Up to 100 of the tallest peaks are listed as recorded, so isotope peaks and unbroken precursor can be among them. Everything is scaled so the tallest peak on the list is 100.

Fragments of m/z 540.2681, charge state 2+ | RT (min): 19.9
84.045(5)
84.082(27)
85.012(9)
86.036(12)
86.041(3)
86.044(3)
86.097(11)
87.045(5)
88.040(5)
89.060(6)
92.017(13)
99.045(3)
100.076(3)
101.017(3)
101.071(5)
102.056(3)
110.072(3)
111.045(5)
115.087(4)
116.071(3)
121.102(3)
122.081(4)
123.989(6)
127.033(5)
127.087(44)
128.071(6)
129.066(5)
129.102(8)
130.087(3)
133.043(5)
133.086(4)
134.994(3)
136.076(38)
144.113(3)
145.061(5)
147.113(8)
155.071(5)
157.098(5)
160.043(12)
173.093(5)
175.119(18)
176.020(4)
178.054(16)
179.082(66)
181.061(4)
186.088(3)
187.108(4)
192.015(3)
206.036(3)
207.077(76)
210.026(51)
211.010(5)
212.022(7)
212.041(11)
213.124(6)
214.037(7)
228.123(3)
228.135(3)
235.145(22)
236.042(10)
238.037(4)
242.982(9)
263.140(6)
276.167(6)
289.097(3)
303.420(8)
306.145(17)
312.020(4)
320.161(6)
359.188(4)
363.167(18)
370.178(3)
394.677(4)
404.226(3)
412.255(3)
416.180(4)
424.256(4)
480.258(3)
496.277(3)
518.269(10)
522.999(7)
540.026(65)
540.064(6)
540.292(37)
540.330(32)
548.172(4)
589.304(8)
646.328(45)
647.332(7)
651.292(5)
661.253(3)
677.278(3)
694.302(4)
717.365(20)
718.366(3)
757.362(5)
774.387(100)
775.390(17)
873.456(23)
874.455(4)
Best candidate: (carb)-YVGAGANQTR
Match probability: 90%
Alternatives: nothing close
Chemical formula: C44H70N16O16; Precursor mass error: +5.6 ppm; Matched intensity: 46%; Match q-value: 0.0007; Source protein: SnoaL-like domain-containing protein (NITINOP_2811, A0A0S4KTU9); Precursor neutral mass: 1078.522 Da
Peaks accounted for:
m/z 84.05: imm Q-NH3
m/z 101.07: imm Q
m/z 129.07: int. GA
m/z 129.10: int. VG-CO
m/z 136.08: imm Y
m/z 157.10: int. VG
m/z 175.12: y1
m/z 179.08: a1
m/z 186.09: int. AN
m/z 207.08: b1
m/z 228.14: int. VGA
m/z 276.17: y2
m/z 306.15: b2
m/z 359.19: y7++
m/z 363.17: b3
m/z 404.23: y3
m/z 518.27: y4
m/z 589.30: y5
m/z 646.33: y6
m/z 647.33: y6 isotope
m/z 717.37: y7
m/z 718.37: y7 isotope
m/z 757.36: y8-NH3
m/z 774.39: y8
m/z 775.39: y8 isotope
m/z 873.46: y9
m/z 874.46: y9 isotope

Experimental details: Origin (species): Candidatus Nitrospira inopinata. Cleaved with trypsin. Precursors were fragmented using HCD; instrument: Q Exactive HF.